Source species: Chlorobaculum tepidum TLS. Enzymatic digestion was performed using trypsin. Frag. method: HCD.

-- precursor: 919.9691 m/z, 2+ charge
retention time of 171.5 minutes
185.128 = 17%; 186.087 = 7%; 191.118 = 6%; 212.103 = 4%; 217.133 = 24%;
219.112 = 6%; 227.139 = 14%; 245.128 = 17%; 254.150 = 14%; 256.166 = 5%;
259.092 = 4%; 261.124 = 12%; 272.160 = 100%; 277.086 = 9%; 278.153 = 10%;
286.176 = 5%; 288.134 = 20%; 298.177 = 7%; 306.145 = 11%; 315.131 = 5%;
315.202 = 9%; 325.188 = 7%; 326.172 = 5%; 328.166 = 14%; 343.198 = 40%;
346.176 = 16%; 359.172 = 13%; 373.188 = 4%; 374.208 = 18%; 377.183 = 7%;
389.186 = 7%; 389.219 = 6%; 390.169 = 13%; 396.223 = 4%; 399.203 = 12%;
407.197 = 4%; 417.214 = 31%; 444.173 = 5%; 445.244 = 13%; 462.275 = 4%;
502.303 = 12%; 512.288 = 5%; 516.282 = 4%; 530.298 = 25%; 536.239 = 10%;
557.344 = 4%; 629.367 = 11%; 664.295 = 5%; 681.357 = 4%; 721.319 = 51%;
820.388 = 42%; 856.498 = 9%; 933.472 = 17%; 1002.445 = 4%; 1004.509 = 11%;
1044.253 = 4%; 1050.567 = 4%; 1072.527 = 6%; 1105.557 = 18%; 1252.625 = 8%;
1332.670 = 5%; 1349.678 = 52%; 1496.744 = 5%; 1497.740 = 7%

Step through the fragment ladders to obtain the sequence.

From precursor m/z 919.9691 and charge 2+, the neutral mass comes to 1837.924 Da.

Reading from the C-terminal end, the y series starts at water plus a proton (19.018):
y2 278.153: +259.135 = perhaps K + M (order unknown)
y3 407.197: +129.044 = E
y4 536.239: +129.042 = E
y5 664.295: +128.056 = Q
y6 721.319: +57.024 = G
y7 820.388: +99.069 = V
y8 933.472: +113.084 = L/I
y9 1004.509: +71.037 = A
y10 1105.557: +101.048 = T
y11 1252.625: +147.068 = F
y12 1349.678: +97.053 = P
y13 1496.744: +147.066 = F
Final y -> MH+: 342.19 = perhaps R + W (order unknown)

b-ion series, N-terminus onward, starting at 1.007 (a proton):
b(n) 272.160: +271.153 = a gap that this step does not resolve
b(n) 343.198: +71.038 = A

These singly charged ions give only part of the sequence: (271.153 Da)AFPFTALVGQEE(259.135 Da). L is written for L/I.

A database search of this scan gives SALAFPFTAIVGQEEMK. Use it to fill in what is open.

SAL weighs 271.153, for the gap of 271.153.
MK weighs 259.135, for the gap of 259.135.
Its calculated mass is 1837.928 Da, and the precursor gives 1837.924.

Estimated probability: 99%
Interpreted peaks: int. AL = 185.13 | int. GQ = 186.09 | int. AF-28 = 191.12 | int. FP-28 = 217.13 | int. AF = 219.11 | int. FP = 245.13 | b3-18 = 254.15 | int. ALA = 256.17 | int. EE = 259.09 | y2-17 = 261.12 | b3 = 272.16 | y2 = 278.15 | int. TAI = 286.18 | int. GQE = 315.13 | a4 = 315.20 | b4-18 = 325.19 | int. PFT-18 = 328.17 | b4 = 343.20 | int. PFT = 346.18 | y3-18 = 389.19 | y3-17 = 390.17 | y3 = 407.20 | int. PFTA = 417.21 | int. GQEE = 444.17 | int. PFTAI = 530.30 | y4 = 536.24 | int. PFTAIV = 629.37 | y5 = 664.30 | y6 = 721.32 | y7 = 820.39 | y8 = 933.47 | y9 = 1004.51 | y10 = 1105.56 | y11 = 1252.63 | y12 = 1349.68 | y13 = 1496.74 | y13 M+1 = 1497.74